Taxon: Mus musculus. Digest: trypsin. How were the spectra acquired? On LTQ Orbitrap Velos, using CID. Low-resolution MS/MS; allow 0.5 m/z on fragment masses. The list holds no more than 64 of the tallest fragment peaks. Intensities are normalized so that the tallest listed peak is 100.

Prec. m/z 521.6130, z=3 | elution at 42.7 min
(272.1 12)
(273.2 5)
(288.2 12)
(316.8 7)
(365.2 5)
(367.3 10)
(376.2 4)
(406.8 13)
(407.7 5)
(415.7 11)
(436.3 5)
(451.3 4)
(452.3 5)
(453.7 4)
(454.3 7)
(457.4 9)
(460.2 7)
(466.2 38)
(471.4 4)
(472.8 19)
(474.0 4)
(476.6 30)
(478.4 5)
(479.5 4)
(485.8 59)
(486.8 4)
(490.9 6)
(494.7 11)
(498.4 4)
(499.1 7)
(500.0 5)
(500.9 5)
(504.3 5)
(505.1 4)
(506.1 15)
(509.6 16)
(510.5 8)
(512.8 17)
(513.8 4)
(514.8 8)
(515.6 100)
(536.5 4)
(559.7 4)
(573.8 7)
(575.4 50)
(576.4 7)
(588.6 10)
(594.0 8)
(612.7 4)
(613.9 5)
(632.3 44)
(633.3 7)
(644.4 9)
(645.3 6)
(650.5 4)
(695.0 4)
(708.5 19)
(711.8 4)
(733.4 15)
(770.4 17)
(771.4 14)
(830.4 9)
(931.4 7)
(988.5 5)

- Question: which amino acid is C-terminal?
  Arginine, R.

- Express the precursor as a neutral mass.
  A neutral mass of 1561.817 Da follows from (m/z − 1.00728) × 3.

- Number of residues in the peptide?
  12 residues.

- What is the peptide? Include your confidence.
  [+229.1629]-ETPSWTGPGFVR
Assignment confidence: 99%

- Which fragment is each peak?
  y5++ 288.2, y6++ 316.8, y7++ 367.3, b5++ 415.7, b6-H2O++ 457.4, b6++ 466.2, y4+ 478.4, b7-H2O++ 485.8, b7++ or y9-H2O++ 494.7, parent-H2O+++ 515.6, y5+ 575.4, y5+ isotope 576.4, y6+ 632.3, y6+ isotope 633.3, b4+ 644.4, b11++ 695.0, y7+ 733.4, b5+ 830.4, b6+ 931.4, b7+ 988.5

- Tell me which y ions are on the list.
  y4, y5, y6 and y7.

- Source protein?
  Laminin subunit beta-2 (Lamb2, Q61292), residues 593 to 604.

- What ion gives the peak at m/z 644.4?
  Identity of m/z 644.4: b4+ - the first 4 residues (ETPS), charge 1+.

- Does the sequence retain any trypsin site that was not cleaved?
  No missed cleavages.